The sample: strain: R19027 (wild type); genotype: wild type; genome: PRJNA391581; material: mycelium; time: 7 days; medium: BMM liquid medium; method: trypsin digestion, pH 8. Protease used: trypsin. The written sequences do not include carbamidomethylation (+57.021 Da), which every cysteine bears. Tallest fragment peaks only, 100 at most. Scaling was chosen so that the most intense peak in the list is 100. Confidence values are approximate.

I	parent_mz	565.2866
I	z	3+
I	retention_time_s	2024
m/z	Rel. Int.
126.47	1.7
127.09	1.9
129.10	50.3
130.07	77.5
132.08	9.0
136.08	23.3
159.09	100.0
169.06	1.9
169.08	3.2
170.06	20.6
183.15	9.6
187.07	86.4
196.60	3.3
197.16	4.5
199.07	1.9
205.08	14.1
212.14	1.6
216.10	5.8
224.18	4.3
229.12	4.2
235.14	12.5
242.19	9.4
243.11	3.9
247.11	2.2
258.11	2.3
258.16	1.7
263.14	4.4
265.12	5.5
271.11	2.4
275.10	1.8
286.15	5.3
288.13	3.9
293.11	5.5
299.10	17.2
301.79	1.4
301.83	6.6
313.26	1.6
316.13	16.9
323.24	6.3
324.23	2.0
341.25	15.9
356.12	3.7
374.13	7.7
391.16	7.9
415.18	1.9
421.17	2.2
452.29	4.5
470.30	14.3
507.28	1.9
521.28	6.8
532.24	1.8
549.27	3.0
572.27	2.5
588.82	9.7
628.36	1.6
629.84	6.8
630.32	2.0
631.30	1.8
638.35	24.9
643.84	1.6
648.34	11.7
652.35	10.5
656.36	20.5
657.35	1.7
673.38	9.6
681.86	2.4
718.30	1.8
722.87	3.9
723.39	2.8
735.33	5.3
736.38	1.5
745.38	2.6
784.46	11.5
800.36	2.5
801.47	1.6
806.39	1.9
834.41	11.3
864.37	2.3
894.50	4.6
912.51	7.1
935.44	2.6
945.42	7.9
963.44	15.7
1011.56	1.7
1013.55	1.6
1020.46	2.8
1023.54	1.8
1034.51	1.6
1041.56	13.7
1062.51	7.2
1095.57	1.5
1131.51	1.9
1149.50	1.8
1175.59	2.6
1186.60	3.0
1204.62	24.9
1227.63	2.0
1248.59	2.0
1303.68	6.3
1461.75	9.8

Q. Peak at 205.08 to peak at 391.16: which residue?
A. The step is 186.08; tryptophan (W) has residue mass 186.08 and matches it.

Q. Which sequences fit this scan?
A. KLVEGEKQEYVWEG
Probability: 99%

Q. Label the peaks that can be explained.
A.
Imm-Y	136.08
Imm-W	159.09
y(2)-H2O	187.07
y(2)	205.08
b(2)-H2O	224.18
int. VE	229.12
int. YV-CO	235.14
b(2)	242.19
int. QE	258.11
int. VW-CO	258.16
int. YV	263.14
int. EY-CO	265.12
int. EY-H2O	275.10
int. VW	286.15
int. WE-CO	288.13
int. EY	293.11
a(3)	313.26
int. WE	316.13
b(3)-H2O	323.24
b(3)-NH3	324.23
b(3)	341.25
y(3)	391.16
int. VEGE	415.18
int. QEY	421.17
b(4)-H2O	452.29
b(4)	470.30
b(9)²⁺	521.28
int. KQEY	549.27
a(6)	628.36
b(6)-H2O	638.35
b(11)-NH3²⁺	643.84
b(11)²⁺	652.35
b(6)	656.36
b(12)-H2O²⁺	736.38
b(12)²⁺	745.38
b(7)	784.46
b(8)-H2O	894.50
b(8)	912.51
y(8)-H2O	1020.46
b(9)-H2O	1023.54
b(9)	1041.56
y(9)-H2O	1149.50
b(10)-H2O	1186.60
b(10)	1204.62
b(11)	1303.68

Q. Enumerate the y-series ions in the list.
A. y2 and y3.